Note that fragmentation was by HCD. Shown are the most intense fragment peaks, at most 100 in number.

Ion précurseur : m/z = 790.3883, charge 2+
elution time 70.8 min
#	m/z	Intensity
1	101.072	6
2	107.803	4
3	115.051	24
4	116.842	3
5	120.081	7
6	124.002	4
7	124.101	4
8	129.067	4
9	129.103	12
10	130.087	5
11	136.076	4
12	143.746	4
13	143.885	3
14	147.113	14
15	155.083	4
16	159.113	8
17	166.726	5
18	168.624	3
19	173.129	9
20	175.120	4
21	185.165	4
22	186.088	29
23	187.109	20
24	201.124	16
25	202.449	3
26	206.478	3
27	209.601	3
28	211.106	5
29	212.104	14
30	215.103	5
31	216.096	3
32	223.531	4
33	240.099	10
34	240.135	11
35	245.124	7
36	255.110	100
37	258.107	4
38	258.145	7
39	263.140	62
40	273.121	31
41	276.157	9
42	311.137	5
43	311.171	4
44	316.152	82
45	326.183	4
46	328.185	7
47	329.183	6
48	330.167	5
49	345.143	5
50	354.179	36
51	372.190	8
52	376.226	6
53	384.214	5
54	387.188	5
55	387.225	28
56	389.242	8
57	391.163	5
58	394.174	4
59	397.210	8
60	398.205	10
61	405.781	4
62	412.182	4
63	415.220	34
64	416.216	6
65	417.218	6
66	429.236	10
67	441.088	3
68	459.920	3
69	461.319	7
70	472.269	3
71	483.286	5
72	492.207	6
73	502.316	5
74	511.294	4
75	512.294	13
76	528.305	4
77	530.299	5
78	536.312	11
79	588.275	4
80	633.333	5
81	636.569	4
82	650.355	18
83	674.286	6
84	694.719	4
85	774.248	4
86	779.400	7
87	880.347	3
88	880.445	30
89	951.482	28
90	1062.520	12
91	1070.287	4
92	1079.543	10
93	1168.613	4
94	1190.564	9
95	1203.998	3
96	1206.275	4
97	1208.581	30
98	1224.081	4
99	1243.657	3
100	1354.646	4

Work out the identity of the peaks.
147.113 = y1 +K; 276.157 = y2 +E; 389.242 = y3 +L; 536.312 = y4 +F; 650.355 = y5 +N; 779.400 = y6 +E; 880.445 = y7 +T; 951.482 = y8 +A; 1079.543 = y9 +Q; 1208.581 = y10 +E; 115.051 = b1 +(carb)-A; 186.088 = b2 +A; 273.121 = b3 +S; 372.190 = b4 +V; 129.103 = y1-H2O; 130.087 = y1-NH3; 258.145 = y2-H2O; 633.333 = y5-NH3; 1062.520 = y9-NH3; 1190.564 = y10-H2O; 255.110 = b3-H2O; 354.179 = b4-H2O; 245.124 = a3; 159.113 = int(SV-CO); 187.109 = int(SV); 240.099 = int(EQ-H2O); 258.107 = int(EQ); 316.152 = int(SVE); 345.143 = int(TEN); 387.188 = int(ASVE); 391.163 = int(ENF); 101.072 = immonium Q; 120.081 = immonium F

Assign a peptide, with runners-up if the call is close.
(carb)-AASVEQATENFLEK
Certainty: almost certain
Next best: nothing close

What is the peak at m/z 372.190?
m/z 372.190 is identified as b4, representing the first 4 residues (AASV), charge 1+.

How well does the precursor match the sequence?
The calculated m/z comes out at 790.3836, for an error of +6.0 ppm.

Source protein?
Catenin alpha-1 (CTNNA1, P35221), residues 62 to 75.

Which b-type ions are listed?
b1, b2, b3 and b4.